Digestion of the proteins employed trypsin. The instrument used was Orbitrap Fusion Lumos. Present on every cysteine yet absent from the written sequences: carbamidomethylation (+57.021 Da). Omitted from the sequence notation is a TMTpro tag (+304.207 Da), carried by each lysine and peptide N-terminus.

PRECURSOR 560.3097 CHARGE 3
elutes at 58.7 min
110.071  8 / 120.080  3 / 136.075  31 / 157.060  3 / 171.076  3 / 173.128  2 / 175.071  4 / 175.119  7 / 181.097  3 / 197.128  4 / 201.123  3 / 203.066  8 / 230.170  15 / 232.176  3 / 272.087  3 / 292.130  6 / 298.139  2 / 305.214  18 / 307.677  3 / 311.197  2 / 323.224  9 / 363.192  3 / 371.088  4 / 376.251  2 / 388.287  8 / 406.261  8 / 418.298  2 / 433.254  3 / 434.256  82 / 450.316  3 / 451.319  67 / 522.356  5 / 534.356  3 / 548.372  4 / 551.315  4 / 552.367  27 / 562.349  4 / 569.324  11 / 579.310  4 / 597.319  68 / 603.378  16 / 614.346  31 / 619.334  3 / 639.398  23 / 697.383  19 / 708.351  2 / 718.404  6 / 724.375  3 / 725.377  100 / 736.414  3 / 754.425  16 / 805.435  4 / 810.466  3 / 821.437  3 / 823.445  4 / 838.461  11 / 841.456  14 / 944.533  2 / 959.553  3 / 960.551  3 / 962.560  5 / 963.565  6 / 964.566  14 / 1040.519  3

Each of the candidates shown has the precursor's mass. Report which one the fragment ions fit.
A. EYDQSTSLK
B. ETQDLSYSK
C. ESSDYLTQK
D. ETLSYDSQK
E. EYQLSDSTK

E - EYQLSDSTK. Per candidate, the matched b and y ions number 3 for A, 2 for B, 2 for C, 2 for D and 10 for E.

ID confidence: very strong
Fragment ions:
immonium Y: 136.08
int LS-CO: 173.13
int SD-CO: 175.07
int LS: 201.12
int SD: 203.07
int YQ: 292.13
tag ion: 305.21
y(3)-H2O++: 311.20
a(1): 406.26
b(1): 434.26
y(1): 451.32
y(2)-H2O: 534.36
y(2): 552.37
a(2): 569.32
b(2)-H2O: 579.31
b(2): 597.32
y(3): 639.40
a(3): 697.38
b(3)-NH3: 708.35
b(3): 725.38
y(4)-H2O: 736.41
y(4): 754.43
a(4): 810.47
b(4)-NH3: 821.44
y(5)-H2O: 823.45
b(4): 838.46
y(5): 841.46
b(6): 1040.52